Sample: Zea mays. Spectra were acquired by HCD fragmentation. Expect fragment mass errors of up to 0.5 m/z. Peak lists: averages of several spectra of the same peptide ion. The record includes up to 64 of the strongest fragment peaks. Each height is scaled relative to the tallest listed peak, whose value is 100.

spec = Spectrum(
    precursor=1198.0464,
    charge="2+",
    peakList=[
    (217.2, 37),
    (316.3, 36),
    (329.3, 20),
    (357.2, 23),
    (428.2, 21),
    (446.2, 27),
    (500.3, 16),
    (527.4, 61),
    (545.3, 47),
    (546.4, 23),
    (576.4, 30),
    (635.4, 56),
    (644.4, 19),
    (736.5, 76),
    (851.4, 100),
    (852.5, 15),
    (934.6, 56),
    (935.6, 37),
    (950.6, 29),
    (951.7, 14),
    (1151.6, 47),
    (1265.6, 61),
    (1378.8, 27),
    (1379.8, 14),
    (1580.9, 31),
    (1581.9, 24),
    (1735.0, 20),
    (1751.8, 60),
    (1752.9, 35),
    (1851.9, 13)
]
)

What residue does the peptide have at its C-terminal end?
Lysine, symbol K.

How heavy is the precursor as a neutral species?
Using (m/z − 1.00728) × 2, the mass is 2394.078 Da.

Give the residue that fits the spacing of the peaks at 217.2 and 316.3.
Gap 99.1: valine (V), residue mass 99.1.

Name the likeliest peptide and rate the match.
SEVSAAVGNSDINSNVDTGQTSDK
Assignment confidence: 0.99

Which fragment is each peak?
{"y8": 851.4, "y7": 736.5, "b6-H2O": 527.4, "y12": 1265.6, "y17": 1751.8, "y6": 635.4, "b6": 545.3, "y11": 1151.6, "b2": 217.2, "b3": 316.3, "y17 13C": 1752.9, "y15": 1580.9, "y9": 950.6, "a5": 446.2, "y13": 1378.8, "y15 13C": 1581.9, "b6 13C": 546.4, "y17-NH3": 1735.0, "b7": 644.4, "y8 13C": 852.5, "y13 13C": 1379.8, "y9 13C": 951.7}

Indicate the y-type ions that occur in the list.
y6, y7, y8, y9, y11, y12, y13, y15 and y17.